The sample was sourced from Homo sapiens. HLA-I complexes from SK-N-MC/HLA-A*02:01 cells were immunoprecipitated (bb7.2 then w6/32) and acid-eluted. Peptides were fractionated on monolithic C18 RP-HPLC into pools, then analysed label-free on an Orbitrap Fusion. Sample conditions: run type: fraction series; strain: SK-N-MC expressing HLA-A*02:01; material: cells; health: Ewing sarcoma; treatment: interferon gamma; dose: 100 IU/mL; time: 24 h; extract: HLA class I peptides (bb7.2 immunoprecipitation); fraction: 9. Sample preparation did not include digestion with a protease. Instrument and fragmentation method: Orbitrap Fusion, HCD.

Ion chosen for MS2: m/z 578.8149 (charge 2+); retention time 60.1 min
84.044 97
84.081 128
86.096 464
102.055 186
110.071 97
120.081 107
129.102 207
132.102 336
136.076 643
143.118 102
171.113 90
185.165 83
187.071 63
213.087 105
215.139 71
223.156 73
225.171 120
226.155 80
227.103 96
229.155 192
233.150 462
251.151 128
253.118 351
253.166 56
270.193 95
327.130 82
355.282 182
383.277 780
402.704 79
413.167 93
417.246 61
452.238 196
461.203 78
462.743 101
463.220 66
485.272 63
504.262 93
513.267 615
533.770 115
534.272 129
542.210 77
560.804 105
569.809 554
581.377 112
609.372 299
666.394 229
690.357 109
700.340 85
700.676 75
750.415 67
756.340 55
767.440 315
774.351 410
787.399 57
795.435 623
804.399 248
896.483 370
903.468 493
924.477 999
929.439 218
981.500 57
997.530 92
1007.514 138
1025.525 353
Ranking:
- RLLPEGEETL (prob. 0.99)
PTMs: none | Mass error: +1.5 ppm | Bonds covered: 7 of 9 | Protein: UPF0690 protein C1orf52 (C1orf52, Q8N6N3) | Residues: 147-156 | Protein's organism: Homo sapiens | Observed mass: 1155.615 Da
Assigned peaks: {"132.102": "y1", "233.150": "y2", "774.351": "y7", "270.193": "b2", "383.277": "b3", "609.372": "b5", "666.394": "b6", "795.435": "b7", "924.477": "b8", "462.743": "b8++", "1025.525": "b9", "513.267": "b9++", "215.139": "y2-H2O", "756.340": "y7-H2O", "253.166": "b2-NH3", "1007.514": "b9-H2O", "504.262": "b9-H2O++", "355.282": "a3", "581.377": "a5", "767.440": "a7", "896.483": "a8", "997.530": "a9", "569.809": "parent-H2O++", "187.071": "int. EG", "227.103": "int. PE", "413.167": "int. PEGE", "542.210": "int. PEGEE", "84.044": "immonium E-H2O", "86.096": "immonium L/I", "102.055": "immonium E"}